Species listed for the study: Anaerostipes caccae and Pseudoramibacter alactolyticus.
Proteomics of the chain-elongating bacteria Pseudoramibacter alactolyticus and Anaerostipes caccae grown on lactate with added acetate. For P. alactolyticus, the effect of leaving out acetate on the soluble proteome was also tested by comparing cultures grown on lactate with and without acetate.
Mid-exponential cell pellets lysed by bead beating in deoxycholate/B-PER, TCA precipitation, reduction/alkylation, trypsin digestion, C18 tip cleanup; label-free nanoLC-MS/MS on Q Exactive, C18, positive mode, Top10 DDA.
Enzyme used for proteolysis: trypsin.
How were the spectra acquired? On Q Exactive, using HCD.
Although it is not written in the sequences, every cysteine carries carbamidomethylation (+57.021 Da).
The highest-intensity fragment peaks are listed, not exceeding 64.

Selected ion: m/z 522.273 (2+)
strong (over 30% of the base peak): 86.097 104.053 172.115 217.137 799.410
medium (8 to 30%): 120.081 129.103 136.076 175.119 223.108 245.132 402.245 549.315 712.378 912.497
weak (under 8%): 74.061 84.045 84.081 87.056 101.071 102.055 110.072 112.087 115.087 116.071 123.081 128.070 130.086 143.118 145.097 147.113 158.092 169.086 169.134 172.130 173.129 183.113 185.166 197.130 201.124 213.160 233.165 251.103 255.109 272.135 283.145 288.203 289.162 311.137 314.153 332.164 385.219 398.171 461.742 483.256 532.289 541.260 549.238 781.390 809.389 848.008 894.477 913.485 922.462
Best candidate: MLSYFINR 0.99
Modified residues: none
Explained intensity: 79%
Bond coverage: 7 of 7
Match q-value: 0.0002
Protein match: Cell shape-determining protein MreB (mreB, B0MHP8)
Location: 79-86
Organism: Anaerostipes caccae
Neutral mass: 1042.531 Da
Order taken from the database: none
Ion assignments: {"175.119": "y(1)", "289.162": "y(2)", "402.245": "y(3)", "549.315": "y(4)", "712.378": "y(5)", "799.410": "y(6)", "912.497": "y(7)", "245.132": "b(2)", "332.164": "b(3)", "158.092": "y(1)-NH3", "272.135": "y(2)-NH3", "385.219": "y(3)-NH3", "532.289": "y(4)-NH3", "894.477": "y(7)-H2O", "314.153": "b(3)-H2O", "217.137": "a(2)", "173.129": "internal-LS-CO", "183.113": "internal-LS-H2O", "201.124": "internal-LS", "223.108": "internal-SY-CO", "251.103": "internal-SY", "283.145": "internal-YF-CO", "311.137": "internal-YF", "398.171": "internal-SYF", "86.097": "imm L/I", "87.056": "imm N", "104.053": "imm M", "112.087": "imm R-NH3", "120.081": "imm F", "136.076": "imm Y"}